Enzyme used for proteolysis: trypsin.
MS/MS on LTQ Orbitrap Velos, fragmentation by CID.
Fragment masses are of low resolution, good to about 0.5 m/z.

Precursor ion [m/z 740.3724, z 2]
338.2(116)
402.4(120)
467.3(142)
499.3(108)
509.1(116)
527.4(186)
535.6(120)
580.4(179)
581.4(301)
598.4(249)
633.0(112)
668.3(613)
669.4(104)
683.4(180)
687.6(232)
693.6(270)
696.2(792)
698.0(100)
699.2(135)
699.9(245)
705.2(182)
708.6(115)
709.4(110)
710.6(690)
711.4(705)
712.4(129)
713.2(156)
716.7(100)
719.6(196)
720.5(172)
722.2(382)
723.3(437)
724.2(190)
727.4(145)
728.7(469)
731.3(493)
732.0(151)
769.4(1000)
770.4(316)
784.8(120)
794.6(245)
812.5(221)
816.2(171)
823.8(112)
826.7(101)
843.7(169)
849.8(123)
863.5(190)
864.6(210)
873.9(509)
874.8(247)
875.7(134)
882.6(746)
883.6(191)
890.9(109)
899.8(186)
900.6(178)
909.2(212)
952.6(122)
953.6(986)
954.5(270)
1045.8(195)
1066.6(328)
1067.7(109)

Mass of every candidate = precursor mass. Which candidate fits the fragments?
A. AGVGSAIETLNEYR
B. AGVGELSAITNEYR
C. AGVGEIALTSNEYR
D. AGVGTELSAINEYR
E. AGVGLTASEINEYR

Option C. b and y ions matched to peaks: 6 for A, 9 for B, 14 for C, 6 for D and 8 for E.

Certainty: 0.99
Assignments: y6 = 769.4, y8 = 953.6, y7 = 882.6, b8 = 711.4, y5 = 668.3, parent-18(2+) = 731.3, y9 = 1066.6, y6 isotope = 770.4, y4 = 581.4, y8 isotope = 954.5, b7 = 598.4, b9-18 = 794.6, b9 = 812.5, y7 isotope = 883.6, b6 = 527.4, b7-18 = 580.4, y3 = 467.3, b8 isotope = 712.4, y2 = 338.2, y9 isotope = 1067.7, a6 = 499.3, y5 isotope = 669.4